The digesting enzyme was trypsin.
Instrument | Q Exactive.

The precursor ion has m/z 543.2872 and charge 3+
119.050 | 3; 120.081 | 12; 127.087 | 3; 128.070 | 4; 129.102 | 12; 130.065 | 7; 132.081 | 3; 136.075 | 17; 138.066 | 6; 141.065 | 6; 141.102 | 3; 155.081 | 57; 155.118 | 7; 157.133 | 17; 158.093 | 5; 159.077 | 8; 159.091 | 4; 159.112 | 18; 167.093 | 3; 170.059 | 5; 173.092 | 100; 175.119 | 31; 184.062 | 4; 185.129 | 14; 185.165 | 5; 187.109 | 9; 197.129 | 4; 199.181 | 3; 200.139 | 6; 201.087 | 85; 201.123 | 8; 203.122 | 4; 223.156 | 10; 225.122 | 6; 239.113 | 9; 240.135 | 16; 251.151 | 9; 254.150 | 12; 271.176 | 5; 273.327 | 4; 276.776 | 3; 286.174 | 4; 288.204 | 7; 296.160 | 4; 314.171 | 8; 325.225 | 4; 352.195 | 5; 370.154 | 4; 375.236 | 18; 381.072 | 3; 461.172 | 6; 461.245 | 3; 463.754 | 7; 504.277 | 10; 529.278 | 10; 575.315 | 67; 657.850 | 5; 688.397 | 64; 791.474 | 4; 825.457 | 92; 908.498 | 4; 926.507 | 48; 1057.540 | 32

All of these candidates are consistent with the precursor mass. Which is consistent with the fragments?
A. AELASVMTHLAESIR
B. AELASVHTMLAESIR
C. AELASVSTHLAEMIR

Which one? A, AELASVMTHLAESIR. Matching b and y ions: 14 for A, 11 for B and 7 for C.

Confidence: very high
Annotation:
internal-AS-H2O	141.065
internal-LA-CO	157.133
y1-NH3	158.093
internal-AS	159.077
internal-SV-CO	159.112
a2	173.092
y1	175.119
internal-LA	185.129
internal-SV	187.109
b2	201.087
internal-SI	201.123
internal-HL-CO	223.156
internal-TH	239.113
internal-HL	251.151
y2-NH3	271.176
a3	286.174
y2	288.204
b3-H2O	296.160
b3	314.171
internal-THL	352.195
internal-MTH	370.154
y3	375.236
y8++	463.754
y4	504.277
y9++	529.278
y5	575.315
y12++	657.850
y6	688.397
y7	825.457
y8-H2O	908.498
y8	926.507
y9	1057.540